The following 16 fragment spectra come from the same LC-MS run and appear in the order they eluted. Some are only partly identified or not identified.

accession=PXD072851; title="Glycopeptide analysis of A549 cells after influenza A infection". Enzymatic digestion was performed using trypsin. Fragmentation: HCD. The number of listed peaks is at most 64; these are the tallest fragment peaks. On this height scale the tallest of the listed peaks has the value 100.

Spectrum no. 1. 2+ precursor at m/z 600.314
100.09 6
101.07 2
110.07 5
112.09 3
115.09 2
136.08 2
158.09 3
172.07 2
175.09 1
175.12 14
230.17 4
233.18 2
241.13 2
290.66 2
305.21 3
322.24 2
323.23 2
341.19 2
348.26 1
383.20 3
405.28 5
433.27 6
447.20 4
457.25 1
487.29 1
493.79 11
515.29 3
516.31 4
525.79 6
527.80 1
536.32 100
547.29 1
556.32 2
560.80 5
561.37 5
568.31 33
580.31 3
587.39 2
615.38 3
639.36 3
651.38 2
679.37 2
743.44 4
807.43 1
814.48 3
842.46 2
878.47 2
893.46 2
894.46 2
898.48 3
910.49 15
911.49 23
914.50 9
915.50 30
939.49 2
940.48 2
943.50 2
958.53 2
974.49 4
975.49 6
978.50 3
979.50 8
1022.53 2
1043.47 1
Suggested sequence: (tmtpro)-QM(ox)VQAM(ox)R (0.90)
Annotated peaks: imm Q (101.07), imm R-NH3 (112.09), y1-NH3 (158.09), y1 (175.12), cleaved tag (305.21), a1 (405.28), b1 (433.27), y4-CH4SO (457.25), b2-CH4SO (516.31), y5-CH4SO (556.32), precursor-CH4SO++ (568.31), b2 (580.31), b3-CH4SO (615.38), a3 (651.38), b3 (679.37), b4-CH4SO (743.44), b4 (807.43), b5-CH4SO (814.48), b5 (878.47)

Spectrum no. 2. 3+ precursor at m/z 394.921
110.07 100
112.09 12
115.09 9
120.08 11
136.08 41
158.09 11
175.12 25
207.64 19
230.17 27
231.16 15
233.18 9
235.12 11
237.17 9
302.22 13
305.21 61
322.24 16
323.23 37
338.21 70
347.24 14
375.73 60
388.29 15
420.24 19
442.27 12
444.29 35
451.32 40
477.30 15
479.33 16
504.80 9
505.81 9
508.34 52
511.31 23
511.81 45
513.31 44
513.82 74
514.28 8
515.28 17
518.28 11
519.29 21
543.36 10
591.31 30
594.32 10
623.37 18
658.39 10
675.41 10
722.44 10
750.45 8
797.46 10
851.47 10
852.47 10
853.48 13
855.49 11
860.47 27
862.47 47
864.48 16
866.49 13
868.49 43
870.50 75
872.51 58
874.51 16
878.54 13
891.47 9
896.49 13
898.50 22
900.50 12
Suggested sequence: not identified

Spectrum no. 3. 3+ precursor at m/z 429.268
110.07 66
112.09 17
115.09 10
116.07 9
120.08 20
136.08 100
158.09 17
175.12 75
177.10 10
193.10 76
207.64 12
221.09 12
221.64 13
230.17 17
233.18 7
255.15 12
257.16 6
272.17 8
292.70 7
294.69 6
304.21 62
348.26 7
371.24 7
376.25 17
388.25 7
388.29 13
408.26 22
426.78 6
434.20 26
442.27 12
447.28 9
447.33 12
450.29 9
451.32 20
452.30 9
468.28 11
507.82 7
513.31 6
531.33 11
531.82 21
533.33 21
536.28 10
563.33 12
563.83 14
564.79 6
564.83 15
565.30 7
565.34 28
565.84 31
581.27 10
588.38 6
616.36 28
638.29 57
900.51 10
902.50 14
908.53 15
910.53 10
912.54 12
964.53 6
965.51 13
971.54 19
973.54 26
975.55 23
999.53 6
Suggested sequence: unknown

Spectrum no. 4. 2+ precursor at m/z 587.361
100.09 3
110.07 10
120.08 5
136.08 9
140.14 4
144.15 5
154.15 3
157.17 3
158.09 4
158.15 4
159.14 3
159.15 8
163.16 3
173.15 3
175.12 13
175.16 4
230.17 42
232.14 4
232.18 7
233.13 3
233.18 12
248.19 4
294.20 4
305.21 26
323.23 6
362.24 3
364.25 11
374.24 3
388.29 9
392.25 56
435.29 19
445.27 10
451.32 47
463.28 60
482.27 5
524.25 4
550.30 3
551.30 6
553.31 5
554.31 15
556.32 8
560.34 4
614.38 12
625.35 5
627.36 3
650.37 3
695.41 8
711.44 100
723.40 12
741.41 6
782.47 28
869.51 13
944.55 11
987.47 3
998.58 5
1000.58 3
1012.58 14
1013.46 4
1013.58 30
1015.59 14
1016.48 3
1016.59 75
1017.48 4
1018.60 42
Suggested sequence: none found

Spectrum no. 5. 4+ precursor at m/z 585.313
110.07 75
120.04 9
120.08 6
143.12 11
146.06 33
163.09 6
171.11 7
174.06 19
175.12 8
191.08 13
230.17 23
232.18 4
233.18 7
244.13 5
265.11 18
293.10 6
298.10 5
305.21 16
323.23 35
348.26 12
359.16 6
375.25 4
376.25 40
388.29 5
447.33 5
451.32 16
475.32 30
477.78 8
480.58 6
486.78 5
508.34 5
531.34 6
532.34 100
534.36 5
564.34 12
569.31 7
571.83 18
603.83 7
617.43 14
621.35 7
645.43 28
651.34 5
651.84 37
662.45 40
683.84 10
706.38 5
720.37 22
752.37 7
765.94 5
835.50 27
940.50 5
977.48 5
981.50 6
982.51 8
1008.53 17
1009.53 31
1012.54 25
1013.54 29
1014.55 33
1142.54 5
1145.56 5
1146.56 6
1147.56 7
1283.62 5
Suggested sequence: unidentified

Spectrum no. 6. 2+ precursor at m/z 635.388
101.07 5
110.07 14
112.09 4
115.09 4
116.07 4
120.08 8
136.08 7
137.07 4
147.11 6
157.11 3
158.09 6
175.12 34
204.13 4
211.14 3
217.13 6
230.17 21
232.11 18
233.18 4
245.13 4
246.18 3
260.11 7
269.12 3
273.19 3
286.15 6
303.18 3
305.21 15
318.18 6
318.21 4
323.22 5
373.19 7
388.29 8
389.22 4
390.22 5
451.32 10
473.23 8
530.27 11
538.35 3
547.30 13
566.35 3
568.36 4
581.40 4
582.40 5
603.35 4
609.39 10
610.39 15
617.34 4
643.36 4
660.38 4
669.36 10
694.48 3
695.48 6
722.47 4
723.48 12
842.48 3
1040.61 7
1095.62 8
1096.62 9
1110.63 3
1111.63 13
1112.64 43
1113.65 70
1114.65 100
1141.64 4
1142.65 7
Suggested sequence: no peptide assigned

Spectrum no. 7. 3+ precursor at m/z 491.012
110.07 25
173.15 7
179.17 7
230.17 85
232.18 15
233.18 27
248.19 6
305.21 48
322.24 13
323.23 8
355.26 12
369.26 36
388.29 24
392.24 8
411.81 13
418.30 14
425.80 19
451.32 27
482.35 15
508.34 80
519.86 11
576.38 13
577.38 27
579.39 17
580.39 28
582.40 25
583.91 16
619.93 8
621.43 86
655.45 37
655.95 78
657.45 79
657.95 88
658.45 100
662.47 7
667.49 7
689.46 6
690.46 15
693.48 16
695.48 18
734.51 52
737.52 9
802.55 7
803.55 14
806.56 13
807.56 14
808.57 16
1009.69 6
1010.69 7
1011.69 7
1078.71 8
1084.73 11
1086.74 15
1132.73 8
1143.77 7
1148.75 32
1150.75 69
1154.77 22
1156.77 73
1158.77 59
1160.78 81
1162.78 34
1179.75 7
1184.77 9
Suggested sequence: unassigned

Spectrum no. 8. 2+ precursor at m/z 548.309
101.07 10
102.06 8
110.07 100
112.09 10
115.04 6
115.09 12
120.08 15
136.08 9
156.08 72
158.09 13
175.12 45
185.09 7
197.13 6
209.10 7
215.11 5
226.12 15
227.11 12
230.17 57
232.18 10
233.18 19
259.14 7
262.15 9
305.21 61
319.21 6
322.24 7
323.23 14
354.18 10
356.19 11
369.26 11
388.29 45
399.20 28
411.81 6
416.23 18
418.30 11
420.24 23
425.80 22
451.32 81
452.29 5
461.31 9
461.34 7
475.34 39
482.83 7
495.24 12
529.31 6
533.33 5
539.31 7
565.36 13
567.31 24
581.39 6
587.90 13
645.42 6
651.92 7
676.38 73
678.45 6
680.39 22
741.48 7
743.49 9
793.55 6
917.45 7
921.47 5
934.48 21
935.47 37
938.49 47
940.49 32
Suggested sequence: (tmtpro)-DFLPSGR (0.60); else another sequence or form (0.40)
Annotated peaks: imm R-NH3 (112.09), imm F (120.08), y1-NH3 (158.09), y1 (175.12), y2-NH3 (215.11), cleaved tag (305.21), y4-NH3 (399.20), y4 (416.23), b1 (420.24), y5 (529.31), b2 (567.31), y6 (676.38), b3 (680.39)

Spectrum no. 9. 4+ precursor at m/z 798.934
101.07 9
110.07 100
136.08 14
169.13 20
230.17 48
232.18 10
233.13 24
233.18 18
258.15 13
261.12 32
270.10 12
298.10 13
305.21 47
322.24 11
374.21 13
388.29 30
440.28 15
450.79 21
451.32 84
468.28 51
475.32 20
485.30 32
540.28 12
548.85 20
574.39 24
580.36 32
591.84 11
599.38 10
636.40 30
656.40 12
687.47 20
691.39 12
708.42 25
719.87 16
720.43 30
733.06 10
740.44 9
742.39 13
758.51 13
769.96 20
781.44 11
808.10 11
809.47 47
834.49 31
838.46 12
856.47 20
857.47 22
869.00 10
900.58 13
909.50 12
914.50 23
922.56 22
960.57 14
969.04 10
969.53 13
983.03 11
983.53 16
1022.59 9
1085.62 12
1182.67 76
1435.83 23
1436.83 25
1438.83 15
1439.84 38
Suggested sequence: no confident match

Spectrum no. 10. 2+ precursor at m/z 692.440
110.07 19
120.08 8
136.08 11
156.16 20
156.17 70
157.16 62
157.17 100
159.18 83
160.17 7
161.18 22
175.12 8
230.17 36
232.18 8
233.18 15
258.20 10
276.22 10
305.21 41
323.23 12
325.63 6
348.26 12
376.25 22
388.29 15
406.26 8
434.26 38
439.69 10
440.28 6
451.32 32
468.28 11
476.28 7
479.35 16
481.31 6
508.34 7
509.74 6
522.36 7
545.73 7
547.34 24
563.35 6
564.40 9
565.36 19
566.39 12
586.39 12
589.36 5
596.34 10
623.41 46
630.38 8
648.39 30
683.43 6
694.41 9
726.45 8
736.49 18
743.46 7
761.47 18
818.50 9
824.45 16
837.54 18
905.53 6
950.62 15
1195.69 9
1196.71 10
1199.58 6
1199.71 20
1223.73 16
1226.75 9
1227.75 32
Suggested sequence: (tmtpro)-ELTIATK(tmtpro) (0.70); else another sequence or form (0.30)
Annotated peaks: cleaved tag (305.21), a1 (406.26), b1 (434.26), y1 (451.32), b2 (547.34), y3 (623.41), b3-H2O (630.38), b3 (648.39), precursor-H2O++ (683.43), y4 (736.49), b4-H2O (743.46), b4 (761.47), y5 (837.54), y6 (950.62)

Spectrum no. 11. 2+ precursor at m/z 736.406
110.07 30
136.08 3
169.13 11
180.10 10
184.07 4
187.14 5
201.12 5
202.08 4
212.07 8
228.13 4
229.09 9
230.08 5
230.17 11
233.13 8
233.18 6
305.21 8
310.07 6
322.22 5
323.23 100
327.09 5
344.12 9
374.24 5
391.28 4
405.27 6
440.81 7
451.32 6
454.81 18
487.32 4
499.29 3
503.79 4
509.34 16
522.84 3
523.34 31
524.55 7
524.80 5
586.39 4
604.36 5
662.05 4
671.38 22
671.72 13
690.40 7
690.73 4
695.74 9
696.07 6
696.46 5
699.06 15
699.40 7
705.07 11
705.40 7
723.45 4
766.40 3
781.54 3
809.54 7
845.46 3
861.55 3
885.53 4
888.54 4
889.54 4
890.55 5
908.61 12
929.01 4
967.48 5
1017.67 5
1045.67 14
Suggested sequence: unassigned

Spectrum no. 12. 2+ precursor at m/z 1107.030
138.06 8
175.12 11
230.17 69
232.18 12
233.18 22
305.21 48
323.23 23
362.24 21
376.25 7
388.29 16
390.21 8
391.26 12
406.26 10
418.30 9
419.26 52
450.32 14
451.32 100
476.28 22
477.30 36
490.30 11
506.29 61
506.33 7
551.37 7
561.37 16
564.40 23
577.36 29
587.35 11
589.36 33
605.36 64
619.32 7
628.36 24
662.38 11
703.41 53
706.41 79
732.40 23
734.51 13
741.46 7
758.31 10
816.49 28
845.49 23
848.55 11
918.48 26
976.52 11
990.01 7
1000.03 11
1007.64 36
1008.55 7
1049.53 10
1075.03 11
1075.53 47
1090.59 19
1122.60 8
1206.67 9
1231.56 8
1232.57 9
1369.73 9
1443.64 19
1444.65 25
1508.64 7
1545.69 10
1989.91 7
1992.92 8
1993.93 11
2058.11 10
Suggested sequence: no reliable match

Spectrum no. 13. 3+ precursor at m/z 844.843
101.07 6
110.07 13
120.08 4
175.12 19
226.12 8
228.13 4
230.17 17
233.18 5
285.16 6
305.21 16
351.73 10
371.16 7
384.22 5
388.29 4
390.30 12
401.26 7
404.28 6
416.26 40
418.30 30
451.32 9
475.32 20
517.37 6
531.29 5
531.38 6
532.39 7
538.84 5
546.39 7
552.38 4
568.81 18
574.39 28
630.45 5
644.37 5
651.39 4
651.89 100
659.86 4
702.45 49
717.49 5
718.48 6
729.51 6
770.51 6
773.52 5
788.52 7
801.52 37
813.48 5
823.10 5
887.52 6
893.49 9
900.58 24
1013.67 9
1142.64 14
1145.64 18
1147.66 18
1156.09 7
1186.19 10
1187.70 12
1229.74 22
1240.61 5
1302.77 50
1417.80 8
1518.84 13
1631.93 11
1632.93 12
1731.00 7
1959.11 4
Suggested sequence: no peptide assigned

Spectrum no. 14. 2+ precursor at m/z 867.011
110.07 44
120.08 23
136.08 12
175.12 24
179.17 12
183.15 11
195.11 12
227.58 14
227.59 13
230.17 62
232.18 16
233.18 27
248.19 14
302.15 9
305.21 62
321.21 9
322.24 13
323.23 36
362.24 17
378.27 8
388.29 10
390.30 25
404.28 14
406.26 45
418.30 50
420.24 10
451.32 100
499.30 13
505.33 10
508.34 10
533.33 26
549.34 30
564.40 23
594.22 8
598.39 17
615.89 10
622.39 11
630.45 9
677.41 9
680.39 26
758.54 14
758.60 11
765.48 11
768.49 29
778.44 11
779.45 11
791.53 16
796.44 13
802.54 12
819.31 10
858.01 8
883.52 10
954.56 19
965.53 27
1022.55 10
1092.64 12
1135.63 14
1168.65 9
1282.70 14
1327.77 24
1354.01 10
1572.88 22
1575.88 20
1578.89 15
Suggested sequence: none found

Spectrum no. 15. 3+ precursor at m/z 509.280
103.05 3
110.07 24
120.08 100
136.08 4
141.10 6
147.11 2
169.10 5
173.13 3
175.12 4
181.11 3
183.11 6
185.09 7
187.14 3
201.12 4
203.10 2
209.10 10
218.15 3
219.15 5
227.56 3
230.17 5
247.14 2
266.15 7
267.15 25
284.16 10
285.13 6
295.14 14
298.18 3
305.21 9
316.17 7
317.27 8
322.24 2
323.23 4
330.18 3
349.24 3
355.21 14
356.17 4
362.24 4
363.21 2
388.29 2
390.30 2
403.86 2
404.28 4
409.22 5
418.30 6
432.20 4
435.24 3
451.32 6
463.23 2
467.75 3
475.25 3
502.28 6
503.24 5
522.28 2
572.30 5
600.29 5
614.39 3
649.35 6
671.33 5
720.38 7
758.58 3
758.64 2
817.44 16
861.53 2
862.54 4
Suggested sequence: unidentified

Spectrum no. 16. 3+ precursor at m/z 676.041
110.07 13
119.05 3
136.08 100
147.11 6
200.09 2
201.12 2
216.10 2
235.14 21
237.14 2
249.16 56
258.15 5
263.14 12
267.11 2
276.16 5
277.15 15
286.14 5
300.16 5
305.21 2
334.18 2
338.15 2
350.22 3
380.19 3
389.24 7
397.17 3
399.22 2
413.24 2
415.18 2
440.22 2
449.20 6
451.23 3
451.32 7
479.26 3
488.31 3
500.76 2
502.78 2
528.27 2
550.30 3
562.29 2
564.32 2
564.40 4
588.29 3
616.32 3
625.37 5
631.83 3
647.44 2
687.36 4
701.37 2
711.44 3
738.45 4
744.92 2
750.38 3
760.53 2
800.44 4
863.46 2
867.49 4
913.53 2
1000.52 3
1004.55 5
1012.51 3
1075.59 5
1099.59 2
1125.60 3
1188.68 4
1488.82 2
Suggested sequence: no peptide assigned